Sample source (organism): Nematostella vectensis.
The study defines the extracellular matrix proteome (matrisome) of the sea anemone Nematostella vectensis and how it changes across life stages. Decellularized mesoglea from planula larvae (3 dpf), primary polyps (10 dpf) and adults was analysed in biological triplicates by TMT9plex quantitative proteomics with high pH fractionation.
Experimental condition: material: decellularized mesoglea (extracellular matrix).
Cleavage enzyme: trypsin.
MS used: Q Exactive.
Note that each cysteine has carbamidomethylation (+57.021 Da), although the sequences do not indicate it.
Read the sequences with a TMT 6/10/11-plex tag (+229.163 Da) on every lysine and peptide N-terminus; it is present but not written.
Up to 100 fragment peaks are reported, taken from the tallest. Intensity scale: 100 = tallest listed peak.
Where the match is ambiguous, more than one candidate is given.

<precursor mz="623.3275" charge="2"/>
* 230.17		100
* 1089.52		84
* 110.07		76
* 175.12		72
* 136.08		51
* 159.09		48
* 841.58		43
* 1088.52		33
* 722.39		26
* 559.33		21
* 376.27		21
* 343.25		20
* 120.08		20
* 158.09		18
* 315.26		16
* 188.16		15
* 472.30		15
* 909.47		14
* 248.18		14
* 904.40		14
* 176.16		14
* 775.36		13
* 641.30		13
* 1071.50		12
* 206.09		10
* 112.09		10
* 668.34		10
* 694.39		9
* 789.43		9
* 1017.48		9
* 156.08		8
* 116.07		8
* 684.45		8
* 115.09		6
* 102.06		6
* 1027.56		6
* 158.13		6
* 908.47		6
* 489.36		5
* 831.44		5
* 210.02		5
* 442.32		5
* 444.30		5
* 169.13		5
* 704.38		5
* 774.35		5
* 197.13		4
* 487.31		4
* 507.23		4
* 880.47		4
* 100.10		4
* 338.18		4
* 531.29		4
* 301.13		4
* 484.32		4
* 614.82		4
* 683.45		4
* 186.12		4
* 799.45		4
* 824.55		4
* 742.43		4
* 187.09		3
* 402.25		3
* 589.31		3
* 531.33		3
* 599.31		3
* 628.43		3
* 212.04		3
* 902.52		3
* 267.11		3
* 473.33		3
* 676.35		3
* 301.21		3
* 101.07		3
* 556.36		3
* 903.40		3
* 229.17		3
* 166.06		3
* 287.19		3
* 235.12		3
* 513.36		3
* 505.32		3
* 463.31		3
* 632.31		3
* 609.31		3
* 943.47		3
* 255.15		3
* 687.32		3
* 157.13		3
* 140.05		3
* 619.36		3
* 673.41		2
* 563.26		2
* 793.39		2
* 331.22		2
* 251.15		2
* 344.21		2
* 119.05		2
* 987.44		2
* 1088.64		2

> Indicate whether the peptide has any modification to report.
Nope.

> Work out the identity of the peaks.
y1	175.12
y2	338.18
y4	687.32
y5	774.35
y6	903.40
b1	343.25
b2	472.30
b3	559.33
b4	722.39
b5	908.47
y1-NH3	158.09
y3-NH3	507.23
b4-H2O	704.38
a1	315.26
a2	444.30
a3	531.33
a4	694.39
a5	880.47
imm E	102.06
imm R-NH3	112.09
imm Y	136.08
imm W	159.09
intact tag	230.17

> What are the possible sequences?
IESYWYR
Confidence in the match: high
Alternative assignments: n/a

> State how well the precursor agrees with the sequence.
The deviation from the calculated m/z of 623.3269 is +0.9 ppm.

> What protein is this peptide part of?
heme oxygenase (biliverdin-producing) (NEMVEDRAFT_v1g25425, A7SFB7), residues 30 to 36.

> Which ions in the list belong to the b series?
b1, b2, b3, b4 and b5.